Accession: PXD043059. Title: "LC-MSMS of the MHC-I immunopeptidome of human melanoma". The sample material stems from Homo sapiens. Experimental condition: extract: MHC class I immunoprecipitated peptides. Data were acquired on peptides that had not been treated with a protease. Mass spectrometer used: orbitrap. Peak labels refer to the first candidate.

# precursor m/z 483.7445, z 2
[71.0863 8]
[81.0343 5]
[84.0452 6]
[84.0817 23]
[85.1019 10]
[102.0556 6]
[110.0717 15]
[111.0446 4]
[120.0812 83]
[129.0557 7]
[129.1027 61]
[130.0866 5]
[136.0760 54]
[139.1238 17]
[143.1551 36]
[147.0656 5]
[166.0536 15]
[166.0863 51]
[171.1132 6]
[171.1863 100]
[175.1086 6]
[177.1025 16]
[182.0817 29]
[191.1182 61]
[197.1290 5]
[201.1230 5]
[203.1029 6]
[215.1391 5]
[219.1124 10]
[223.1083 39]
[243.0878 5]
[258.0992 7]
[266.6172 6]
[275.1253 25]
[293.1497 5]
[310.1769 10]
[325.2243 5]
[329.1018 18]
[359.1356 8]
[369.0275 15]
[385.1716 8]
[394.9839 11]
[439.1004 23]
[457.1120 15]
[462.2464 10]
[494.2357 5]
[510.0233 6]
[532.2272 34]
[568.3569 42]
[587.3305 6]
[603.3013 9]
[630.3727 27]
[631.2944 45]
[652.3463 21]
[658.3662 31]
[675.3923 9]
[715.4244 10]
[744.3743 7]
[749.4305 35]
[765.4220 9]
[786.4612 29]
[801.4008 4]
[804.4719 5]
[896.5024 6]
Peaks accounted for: 84.0452: immonium E-H2O | 102.0556: immonium E | 110.0717: immonium H | 120.0812: immonium F | 166.0863: y1 | 223.1083: y2 | 266.6172: b4^2+ | 275.1253: b2 | 385.1716: b3-H2O | 494.2357: internal HQEV | 532.2272: b4 | 603.3013: a5 | 631.2944: b5 | 744.3743: b6 | 801.4008: b7
Candidate: HHQEVIGF
Match confidence: high
Calculated monoisotopic mass: 965.4719 Da; Mass error: +2.6 ppm; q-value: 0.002; Measured neutral mass: 965.474 Da; Residues whose order the peaks leave open: Q3-E4